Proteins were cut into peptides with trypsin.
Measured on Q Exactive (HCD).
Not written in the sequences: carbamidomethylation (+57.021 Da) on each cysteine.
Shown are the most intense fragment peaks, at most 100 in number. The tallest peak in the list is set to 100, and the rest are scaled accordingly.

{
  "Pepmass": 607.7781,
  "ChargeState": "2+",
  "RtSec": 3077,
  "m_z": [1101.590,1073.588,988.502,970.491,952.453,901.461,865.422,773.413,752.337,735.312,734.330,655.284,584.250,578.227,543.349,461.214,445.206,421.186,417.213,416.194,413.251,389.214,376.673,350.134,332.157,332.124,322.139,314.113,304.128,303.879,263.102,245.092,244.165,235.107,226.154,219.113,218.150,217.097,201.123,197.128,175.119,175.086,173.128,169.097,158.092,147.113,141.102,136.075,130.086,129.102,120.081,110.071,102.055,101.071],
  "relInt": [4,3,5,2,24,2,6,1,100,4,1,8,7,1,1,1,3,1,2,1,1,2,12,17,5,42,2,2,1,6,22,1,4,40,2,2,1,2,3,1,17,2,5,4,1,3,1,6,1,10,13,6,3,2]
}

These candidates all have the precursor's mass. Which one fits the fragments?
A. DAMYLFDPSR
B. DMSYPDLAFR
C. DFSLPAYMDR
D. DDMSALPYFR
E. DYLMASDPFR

C, namely DFSLPAYMDR. Matched b and y ions by option: 1 for A, 1 for B, 10 for C, 1 for D and 1 for E.

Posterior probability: 99%
Annotated peaks: 120.081 -> imm F, 136.075 -> imm Y, 141.102 -> internal-PA-CO, 158.092 -> y1-NH3, 169.097 -> internal-PA, 173.128 -> internal-SL-CO, 175.119 -> y1, 201.123 -> internal-SL, 235.107 -> a2, 245.092 -> b2-H2O, 263.102 -> b2, 322.139 -> a3, 332.124 -> b3-H2O, 350.134 -> b3, 376.673 -> y6++, 421.186 -> y3, 445.206 -> b4-H2O, 578.227 -> internal-PAYMD, 584.250 -> y4, 655.284 -> y5, 734.330 -> y6-H2O, 735.312 -> y6-NH3, 752.337 -> y6, 865.422 -> y7, 952.453 -> y8